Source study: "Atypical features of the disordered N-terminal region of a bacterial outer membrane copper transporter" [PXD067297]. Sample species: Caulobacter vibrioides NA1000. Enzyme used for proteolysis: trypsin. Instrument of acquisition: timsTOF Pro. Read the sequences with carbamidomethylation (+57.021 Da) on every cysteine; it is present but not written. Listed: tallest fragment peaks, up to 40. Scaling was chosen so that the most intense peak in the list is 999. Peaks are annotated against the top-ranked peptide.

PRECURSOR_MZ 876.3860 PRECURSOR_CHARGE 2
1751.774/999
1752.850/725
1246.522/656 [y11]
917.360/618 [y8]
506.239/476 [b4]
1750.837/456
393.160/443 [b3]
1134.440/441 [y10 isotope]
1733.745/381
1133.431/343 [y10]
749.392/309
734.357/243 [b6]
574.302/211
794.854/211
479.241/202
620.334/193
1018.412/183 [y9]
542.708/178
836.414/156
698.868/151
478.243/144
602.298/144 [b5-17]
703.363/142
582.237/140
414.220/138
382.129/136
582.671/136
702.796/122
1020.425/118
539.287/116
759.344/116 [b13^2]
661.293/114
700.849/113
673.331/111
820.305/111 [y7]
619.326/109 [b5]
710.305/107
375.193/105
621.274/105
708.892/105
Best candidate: MFNLLDTPGHEDFSE
How sure: 99%
Chemical formula: C77H110N18O27S
Calculated monoisotopic mass: 1750.7509 Da
Mass error: +3.8 ppm
Order taken from the database: M1-N3, G9-F13, S14-E15